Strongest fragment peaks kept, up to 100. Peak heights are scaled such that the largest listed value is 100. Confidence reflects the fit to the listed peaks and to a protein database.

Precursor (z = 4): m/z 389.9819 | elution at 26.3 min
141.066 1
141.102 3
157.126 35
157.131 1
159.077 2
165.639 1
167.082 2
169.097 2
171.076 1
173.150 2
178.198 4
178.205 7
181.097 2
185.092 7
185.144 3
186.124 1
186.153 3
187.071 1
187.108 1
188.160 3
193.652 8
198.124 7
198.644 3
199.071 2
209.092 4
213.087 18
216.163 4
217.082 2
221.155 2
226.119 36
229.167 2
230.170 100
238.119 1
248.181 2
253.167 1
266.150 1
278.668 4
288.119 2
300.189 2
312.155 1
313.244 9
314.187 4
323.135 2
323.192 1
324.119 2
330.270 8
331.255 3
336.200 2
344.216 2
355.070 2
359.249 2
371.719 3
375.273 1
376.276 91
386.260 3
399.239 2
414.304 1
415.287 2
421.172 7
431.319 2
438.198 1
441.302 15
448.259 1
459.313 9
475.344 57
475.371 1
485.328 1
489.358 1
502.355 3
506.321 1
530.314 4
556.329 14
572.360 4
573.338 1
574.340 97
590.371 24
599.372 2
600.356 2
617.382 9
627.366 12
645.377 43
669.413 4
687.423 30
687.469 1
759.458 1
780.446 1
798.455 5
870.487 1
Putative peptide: K(tmt)TDAPQPDVK(tmt) - medium; else (tmt)-KTDAPQPDVK(tmt) - very low
These differ only in where the modification sits.
From protein: Calnexin (Canx, P35564)
Peak annotations for the leading candidate: 141.102 internal AP-28, 159.077 internal DA-28, 169.097 internal AP, 185.092 internal PD-28, 187.071 internal DA, 198.124 internal PQ-28, 199.071 internal TD-18, 213.087 internal PD, 217.082 internal TD, 221.155 b2-18(2+), 226.119 internal PQ, 230.170 intact tag, 278.668 b3-18(2+), 288.119 internal TDA, 312.155 internal PDV, 314.187 b4-18(2+), 323.192 b4(2+), 330.270 a1, 344.216 y4(2+), 359.249 y1-17, 371.719 b5(2+), 376.276 y1, 399.239 y5-18(2+), 431.319 a2, 438.198 internal PQPD, 441.302 b2-18, 448.259 y6-17(2+), 459.313 b2, 475.344 y2, 556.329 b3-18, 572.360 y3-18, 574.340 b3, 590.371 y3, 617.382 a4, 627.366 b4-18, 645.377 b4, 669.413 y4-18, 687.423 y4, 798.455 y5-17, 870.487 b6

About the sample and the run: Organism(s): Mus musculus. The proteins had been digested by trypsin. Which instrument and fragmentation? Orbitrap Fusion Lumos and HCD.